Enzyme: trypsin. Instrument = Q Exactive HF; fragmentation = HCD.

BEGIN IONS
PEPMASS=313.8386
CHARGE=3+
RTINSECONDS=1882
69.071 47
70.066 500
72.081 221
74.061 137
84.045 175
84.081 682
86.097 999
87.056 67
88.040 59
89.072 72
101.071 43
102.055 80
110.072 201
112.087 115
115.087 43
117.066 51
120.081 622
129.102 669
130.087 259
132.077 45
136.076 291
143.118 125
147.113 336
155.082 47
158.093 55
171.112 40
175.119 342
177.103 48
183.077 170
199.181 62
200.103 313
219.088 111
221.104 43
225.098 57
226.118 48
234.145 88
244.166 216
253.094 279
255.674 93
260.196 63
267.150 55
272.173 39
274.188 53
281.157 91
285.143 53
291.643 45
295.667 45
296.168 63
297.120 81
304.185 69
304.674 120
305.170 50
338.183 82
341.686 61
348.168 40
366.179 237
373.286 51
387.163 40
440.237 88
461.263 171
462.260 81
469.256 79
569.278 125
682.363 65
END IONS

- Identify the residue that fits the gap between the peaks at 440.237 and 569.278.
  It works out to 129.041, which fits glutamate (E) (residue mass 129.043).

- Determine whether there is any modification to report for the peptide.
  No modification to report.

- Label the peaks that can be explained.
  imm L/I 86.097 | y1 175.119 | imm H 110.072 | imm E-H2O 84.045 | y4 569.278 | imm R-NH3 112.087 | y3 440.237 | imm E 102.055 | y5 682.363 | y5^2+ 341.686 | y1-NH3 158.093 | y4^2+ 285.143 | a2 117.066 | imm Q 101.071

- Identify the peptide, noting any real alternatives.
  SGLIEHQR (near certain)

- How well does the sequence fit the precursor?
  Theory gives m/z 313.8384; the error is then +0.6 ppm.

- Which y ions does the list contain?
  y1, y3, y4 and y5.

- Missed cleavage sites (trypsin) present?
  Missed cleavages: none.